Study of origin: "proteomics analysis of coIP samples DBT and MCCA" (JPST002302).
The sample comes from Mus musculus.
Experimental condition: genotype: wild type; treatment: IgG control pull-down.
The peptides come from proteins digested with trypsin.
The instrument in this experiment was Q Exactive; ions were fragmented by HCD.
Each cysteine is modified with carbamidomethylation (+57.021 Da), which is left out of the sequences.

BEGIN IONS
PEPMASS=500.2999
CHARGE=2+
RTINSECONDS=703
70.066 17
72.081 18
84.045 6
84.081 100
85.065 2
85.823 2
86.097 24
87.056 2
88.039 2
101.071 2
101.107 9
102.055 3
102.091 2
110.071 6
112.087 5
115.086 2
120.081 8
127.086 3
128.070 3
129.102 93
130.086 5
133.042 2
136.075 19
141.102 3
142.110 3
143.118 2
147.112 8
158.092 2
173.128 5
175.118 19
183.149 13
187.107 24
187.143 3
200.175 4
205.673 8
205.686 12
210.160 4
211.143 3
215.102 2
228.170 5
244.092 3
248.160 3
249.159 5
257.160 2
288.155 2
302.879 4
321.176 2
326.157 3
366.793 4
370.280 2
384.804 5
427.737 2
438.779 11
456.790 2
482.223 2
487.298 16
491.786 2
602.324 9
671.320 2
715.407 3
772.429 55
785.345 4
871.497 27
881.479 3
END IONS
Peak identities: imm V = 72.081 | imm K-NH3 = 84.081 | imm L/I = 86.097 | imm N = 87.056 | imm D = 88.039 | a1 = 101.107 | imm R-NH3 = 112.087 | y1-NH3 = 158.092 | y1 = 175.118 | a2 = 200.175 | b2-H2O = 210.160 | b2-NH3 = 211.143 | b2 = 228.170 | y8-NH3(2+) = 427.737 | y4 = 487.298 | prec-NH3(2+) = 491.786 | y5 = 602.324 | y6 = 715.407 | y7 = 772.429 | y8 = 871.497
Top hit: KVGIDNVVR
Confidence: 0.99
PTMs: none; Error: -2.0 ppm; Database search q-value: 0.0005; Taxon: Mus musculus